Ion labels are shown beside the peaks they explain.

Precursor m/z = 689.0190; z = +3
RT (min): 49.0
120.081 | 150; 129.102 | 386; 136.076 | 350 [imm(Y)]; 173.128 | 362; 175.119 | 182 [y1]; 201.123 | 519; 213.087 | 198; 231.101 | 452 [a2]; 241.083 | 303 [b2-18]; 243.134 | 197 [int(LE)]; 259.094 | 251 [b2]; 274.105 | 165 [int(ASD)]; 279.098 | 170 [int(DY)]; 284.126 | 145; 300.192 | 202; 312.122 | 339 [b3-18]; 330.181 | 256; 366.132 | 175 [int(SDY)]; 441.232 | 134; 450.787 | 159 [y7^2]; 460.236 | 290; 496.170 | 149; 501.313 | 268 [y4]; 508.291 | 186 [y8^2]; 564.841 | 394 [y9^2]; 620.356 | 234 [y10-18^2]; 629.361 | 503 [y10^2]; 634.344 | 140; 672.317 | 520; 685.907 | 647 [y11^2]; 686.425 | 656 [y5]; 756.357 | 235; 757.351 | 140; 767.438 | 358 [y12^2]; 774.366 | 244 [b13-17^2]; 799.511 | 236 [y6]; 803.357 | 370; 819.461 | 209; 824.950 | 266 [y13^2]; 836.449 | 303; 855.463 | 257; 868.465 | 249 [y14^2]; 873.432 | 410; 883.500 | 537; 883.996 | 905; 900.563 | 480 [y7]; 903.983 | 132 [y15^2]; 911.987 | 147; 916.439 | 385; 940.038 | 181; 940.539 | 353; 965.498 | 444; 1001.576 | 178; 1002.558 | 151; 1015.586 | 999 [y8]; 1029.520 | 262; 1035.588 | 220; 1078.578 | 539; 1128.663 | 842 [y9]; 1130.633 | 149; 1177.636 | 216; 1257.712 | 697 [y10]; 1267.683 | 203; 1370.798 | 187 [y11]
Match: EEASDYLELDTIK(+57.02)NLVR [90%]
Bond coverage: 13 of 16 | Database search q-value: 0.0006 | Neutral mass: 2064.035 Da | Order not fixed by the main ion series: N14-V16

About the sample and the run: This one is from Mus musculus. Experimental condition: material: liver; extract: carbamyl-lysine peptide immunoenrichment. Protein digestion was performed with trypsin. The mass spectrometer used was Orbitrap Fusion Lumos, with HCD as the fragmentation method.